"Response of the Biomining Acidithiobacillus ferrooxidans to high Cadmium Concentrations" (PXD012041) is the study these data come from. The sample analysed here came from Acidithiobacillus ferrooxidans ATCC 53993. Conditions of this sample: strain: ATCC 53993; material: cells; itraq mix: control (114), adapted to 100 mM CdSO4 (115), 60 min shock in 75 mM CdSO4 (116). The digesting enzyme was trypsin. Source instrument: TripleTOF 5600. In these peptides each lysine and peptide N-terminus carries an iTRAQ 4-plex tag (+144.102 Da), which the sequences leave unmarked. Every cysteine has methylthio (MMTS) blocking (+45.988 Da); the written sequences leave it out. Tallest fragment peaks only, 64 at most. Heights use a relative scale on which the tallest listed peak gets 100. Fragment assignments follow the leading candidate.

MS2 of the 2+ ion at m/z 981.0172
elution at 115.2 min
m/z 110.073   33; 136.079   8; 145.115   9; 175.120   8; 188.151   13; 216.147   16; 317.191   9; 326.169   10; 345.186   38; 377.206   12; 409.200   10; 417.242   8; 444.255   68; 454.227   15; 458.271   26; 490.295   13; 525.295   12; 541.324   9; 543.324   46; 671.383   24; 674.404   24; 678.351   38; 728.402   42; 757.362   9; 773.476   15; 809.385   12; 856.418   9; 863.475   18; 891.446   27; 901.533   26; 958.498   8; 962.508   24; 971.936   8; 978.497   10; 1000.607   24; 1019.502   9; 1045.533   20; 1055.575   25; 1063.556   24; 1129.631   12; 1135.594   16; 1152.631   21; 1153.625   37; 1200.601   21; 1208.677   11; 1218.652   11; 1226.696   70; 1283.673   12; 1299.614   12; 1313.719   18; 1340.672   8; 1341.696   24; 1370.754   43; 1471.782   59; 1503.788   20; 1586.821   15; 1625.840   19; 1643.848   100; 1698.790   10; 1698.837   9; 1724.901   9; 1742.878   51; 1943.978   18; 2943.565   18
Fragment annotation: 175.120 (y1), 1055.575 (y11), 1152.631 (y12), 1283.673 (y13), 1503.788 (y15), 216.147 (b1), 458.271 (b3), 678.351 (b5), 809.385 (b6), 1135.594 (y12-17), 188.151 (a1), 136.079 (immonium Y)
ID: ALEYGMPPTAGVGLGIDR
Probability correct: 0.90
Molecular formula: C84[13C]3H141N22[15N]O26S; Error: -0.6 ppm; Share of listed intensity explained: 15%; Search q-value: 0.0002; Measured neutral mass: 1960.020 Da